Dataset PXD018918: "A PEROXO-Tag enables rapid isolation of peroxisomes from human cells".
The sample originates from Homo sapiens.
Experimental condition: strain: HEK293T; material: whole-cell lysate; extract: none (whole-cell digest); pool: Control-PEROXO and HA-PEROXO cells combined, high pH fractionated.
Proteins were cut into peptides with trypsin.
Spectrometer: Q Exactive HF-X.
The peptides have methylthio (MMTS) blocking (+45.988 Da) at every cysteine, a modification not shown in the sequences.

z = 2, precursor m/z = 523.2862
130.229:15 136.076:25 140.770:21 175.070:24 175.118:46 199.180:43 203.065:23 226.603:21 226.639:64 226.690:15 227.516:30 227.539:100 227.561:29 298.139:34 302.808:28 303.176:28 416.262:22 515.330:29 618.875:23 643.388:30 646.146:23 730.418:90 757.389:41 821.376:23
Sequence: DSLSQVLQR (prob. 0.99)
PTMs: none
Mass error: +1.4 ppm
Bond coverage: 7 of 8
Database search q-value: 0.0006
Order not shown by the fragments: D1-S2
Fragment assignments: y1 = 175.12; y2 = 303.18; y3 = 416.26; y4 = 515.33; y5 = 643.39; y6 = 730.42; b2 = 203.07; b3-18 = 298.14; a2 = 175.07